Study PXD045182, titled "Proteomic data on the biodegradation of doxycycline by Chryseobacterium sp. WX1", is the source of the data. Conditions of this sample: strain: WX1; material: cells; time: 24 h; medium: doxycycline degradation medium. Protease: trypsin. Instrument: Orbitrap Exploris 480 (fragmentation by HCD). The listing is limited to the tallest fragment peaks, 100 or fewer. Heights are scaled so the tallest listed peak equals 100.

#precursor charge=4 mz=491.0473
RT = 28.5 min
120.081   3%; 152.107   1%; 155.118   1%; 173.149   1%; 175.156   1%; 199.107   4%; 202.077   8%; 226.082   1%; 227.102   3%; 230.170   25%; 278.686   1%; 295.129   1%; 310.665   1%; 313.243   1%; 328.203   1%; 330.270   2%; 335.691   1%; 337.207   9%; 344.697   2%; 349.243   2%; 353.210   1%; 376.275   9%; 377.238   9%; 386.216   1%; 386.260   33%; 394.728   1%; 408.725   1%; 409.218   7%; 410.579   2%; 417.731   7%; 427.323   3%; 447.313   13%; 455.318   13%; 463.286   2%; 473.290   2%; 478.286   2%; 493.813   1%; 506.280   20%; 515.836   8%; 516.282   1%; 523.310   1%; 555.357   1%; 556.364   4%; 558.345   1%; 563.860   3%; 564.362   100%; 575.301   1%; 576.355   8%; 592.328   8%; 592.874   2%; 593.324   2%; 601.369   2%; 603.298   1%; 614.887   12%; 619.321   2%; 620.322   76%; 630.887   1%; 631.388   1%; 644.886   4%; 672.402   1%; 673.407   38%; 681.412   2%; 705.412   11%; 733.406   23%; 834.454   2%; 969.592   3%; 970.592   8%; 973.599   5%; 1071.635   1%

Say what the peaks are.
{"y1": 376.275, "y2": 447.313, "y3": 576.355, "y4": 673.407, "y4++": 337.207, "y5++": 515.836, "y6++": 564.362, "y7++": 614.887, "b1": 377.238, "b2": 506.280, "b3": 620.322, "b4": 733.406, "b5": 834.454, "b7++": 644.886, "y3-H2O": 558.345, "y4-H2O++": 328.203, "y6-H2O++": 555.357, "b3-NH3": 603.298, "a1": 349.243, "a2": 478.286, "a3": 592.328, "a4": 705.412, "int TP": 199.107, "int PE": 227.102, "int PK[+229.1629]-CO": 427.323, "int PK[+229.1629]": 455.318, "int TPK[+229.1629]": 556.364, "int PK[+229.1629]PE": 681.412, "imm. F": 120.081, "tag ion": 230.170}

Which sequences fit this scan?
[+229.1629]-FENITPK[+229.1629]PEAK[+229.1629] [99%]

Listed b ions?
b1, b2, b3, b4, b5 and b7.

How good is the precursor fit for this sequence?
Taking 491.0473 as the calculated m/z, the error equals -0.1 ppm.